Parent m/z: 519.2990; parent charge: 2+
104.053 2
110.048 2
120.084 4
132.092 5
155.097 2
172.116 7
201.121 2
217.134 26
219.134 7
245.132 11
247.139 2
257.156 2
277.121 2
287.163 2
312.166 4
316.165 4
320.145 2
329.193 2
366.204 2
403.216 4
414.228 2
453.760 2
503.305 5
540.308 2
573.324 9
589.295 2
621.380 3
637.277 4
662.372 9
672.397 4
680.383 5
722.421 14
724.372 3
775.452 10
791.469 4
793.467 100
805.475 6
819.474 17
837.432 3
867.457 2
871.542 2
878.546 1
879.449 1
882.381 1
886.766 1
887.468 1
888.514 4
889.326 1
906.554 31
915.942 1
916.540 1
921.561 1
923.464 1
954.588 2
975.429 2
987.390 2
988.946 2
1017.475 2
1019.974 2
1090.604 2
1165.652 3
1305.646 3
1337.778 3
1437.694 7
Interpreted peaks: {"y2": 219.13, "y3": 366.20, "y5": 621.38, "y6": 722.42, "y7": 793.47, "y8": 906.55, "b2": 245.13, "b3": 316.17, "b5": 573.32, "b5++": 287.16, "b6": 672.40, "b7": 819.47, "b8++": 453.76, "y2-H2O": 201.12, "y7-H2O": 775.45, "y8-H2O": 888.51, "a2": 217.13, "a7": 791.47, "internal ATR": 329.19, "imm. M": 104.05, "imm. F": 120.08}
Ranked matches:
#1 MLATRVFSL (confidence 99%)
Mods: none
Theoretical neutral mass: 1036.5739 Da
Protein match: Cytochrome c oxidase subunit 4 isoform 1, mitochondrial (COX4I1, P13073)
Position in protein: 1-9
Taxon: Homo sapiens

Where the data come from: The sample was obtained from Homo sapiens. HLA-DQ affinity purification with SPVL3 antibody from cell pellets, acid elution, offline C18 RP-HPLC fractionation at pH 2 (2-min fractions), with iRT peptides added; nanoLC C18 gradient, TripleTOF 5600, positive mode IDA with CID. Sample conditions: run type: fraction series; strain: IHW09023; material: HLA-homozygous B lymphoblastoid cells; medium: RPMI with 15% fetal bovine serum and sodium pyruvate; extract: HLA-DQ-bound peptides (SPVL3 antibody affinity eluate); fraction: RP-HPLC fraction 24. Measurement was carried out with no protease digestion. MS used: TripleTOF 5600.